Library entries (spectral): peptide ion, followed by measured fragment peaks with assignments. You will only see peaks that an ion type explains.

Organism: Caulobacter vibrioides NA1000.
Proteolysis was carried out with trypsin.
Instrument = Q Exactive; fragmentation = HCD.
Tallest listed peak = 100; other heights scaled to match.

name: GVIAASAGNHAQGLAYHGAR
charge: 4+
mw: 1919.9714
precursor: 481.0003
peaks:
m/z: 755.370, h: 100, annotation: y15^2
m/z: 186.087, h: 99, annotation: int QG
m/z: 440.236, h: 82, annotation: y4
m/z: 674.335, h: 71, annotation: y6
m/z: 303.178, h: 63, annotation: y3
m/z: 603.300, h: 59, annotation: y5
m/z: 844.440, h: 59, annotation: y8
m/z: 503.914, h: 57, annotation: y15^3
m/z: 185.129, h: 51, annotation: int IA
m/z: 590.802, h: 50, annotation: y11^2
m/z: 527.594, h: 49, annotation: y16^3
m/z: 790.888, h: 48, annotation: y16^2
m/z: 711.852, h: 48, annotation: y14^2
m/z: 676.335, h: 46, annotation: y13^2
m/z: 157.133, h: 44, annotation: int IA-28
m/z: 972.502, h: 44, annotation: y9
m/z: 136.075, h: 43, annotation: Imm-Y
m/z: 270.181, h: 41, annotation: b3
m/z: 175.119, h: 38, annotation: y1
m/z: 1043.541, h: 36, annotation: y10
m/z: 157.097, h: 35, annotation: b2
Confidence: confident, 99%

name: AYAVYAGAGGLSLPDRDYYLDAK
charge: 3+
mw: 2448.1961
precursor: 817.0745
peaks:
m/z: 306.144, h: 100, annotation: b3
m/z: 1023.004, h: 82, annotation: y19^2
m/z: 235.107, h: 79, annotation: b2
m/z: 905.951, h: 75, annotation: y17^2
m/z: 207.113, h: 62, annotation: a2
m/z: 941.471, h: 53, annotation: y18^2
m/z: 218.150, h: 52, annotation: y2
m/z: 1108.564, h: 28, annotation: y21^2 M+1
m/z: 842.425, h: 22, annotation: y15^2 M+1
m/z: 405.213, h: 22, annotation: b4
m/z: 334.177, h: 21, annotation: int YAV
m/z: 1256.592, h: 20, annotation: y10 M+1
m/z: 1072.532, h: 20, annotation: y20^2
m/z: 1108.053, h: 18, annotation: y21^2
m/z: 841.927, h: 17, annotation: y15^2
m/z: 1255.589, h: 16, annotation: y10
m/z: 333.176, h: 15, annotation: y3
m/z: 446.262, h: 14, annotation: y4
m/z: 877.440, h: 12, annotation: y16^2
m/z: 377.219, h: 10, annotation: a4
m/z: 813.414, h: 9, annotation: y14^2
m/z: 609.330, h: 9, annotation: y5
m/z: 568.275, h: 6, annotation: b5
m/z: 1455.692, h: 5, annotation: y12
Confidence: confident, 99%

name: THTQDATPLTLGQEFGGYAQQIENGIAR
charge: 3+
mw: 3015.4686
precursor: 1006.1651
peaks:
m/z: 659.345, h: 100, annotation: y6
m/z: 755.328, h: 93, annotation: b7
m/z: 1099.581, h: 85, annotation: y10
m/z: 1376.685, h: 83, annotation: y13
m/z: 1028.545, h: 74, annotation: y9
m/z: 900.486, h: 62, annotation: y8
m/z: 772.426, h: 53, annotation: y7
m/z: 737.321, h: 52, annotation: b7-18
m/z: 530.301, h: 51, annotation: y5
m/z: 246.156, h: 44, annotation: y2
m/z: 1319.676, h: 39, annotation: y12
m/z: 965.469, h: 37, annotation: b9
m/z: 1523.742, h: 35, annotation: y14
m/z: 654.281, h: 31, annotation: b6
m/z: 1179.600, h: 31, annotation: b11
m/z: 1067.509, h: 26, annotation: b10 M+1
m/z: 1161.575, h: 26, annotation: b11-18
m/z: 1048.498, h: 25, annotation: b10-18
m/z: 524.753, h: 24, annotation: b10-18^2
m/z: 416.258, h: 24, annotation: y4
m/z: 1066.505, h: 23, annotation: b10
m/z: 1262.644, h: 20, annotation: y11
m/z: 636.267, h: 19, annotation: b6-18
m/z: 1359.671, h: 12, annotation: y13-17
m/z: 1236.619, h: 11, annotation: b12
m/z: 1011.519, h: 11, annotation: y9-17
m/z: 762.379, h: 10, annotation: y14^2
m/z: 239.112, h: 10, annotation: b2
m/z: 315.129, h: 10, annotation: int QDA
Confidence: confident, 99%

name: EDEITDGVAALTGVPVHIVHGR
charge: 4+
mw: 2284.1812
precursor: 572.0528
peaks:
m/z: 457.770, h: 100, annotation: y8^2
m/z: 914.529, h: 88, annotation: y8
m/z: 586.337, h: 57, annotation: y11^2
m/z: 468.269, h: 40, annotation: y4
m/z: 359.708, h: 38, annotation: y6^2
m/z: 535.816, h: 33, annotation: y10^2
m/z: 718.407, h: 31, annotation: y6
m/z: 581.351, h: 21, annotation: y5
m/z: 760.294, h: 20, annotation: b7
m/z: 642.877, h: 19, annotation: y12^2
m/z: 175.119, h: 16, annotation: y1
m/z: 713.921, h: 16, annotation: y14^2
m/z: 704.912, h: 15, annotation: y14-18^2
m/z: 678.398, h: 13, annotation: y13^2
m/z: 369.198, h: 12, annotation: y3
m/z: 356.108, h: 12, annotation: b3-18
m/z: 227.065, h: 12, annotation: b2-18
m/z: 859.368, h: 11, annotation: b8
m/z: 274.103, h: 11, annotation: int TDG
m/z: 841.354, h: 11, annotation: b8-18
m/z: 374.119, h: 10, annotation: b3
m/z: 817.474, h: 10, annotation: y7
m/z: 570.241, h: 10, annotation: b5-18
m/z: 197.128, h: 9, annotation: int VP
m/z: 245.077, h: 9, annotation: b2
m/z: 215.139, h: 9, annotation: int IT
m/z: 254.149, h: 9, annotation: int GVP
Confidence: confident, 99%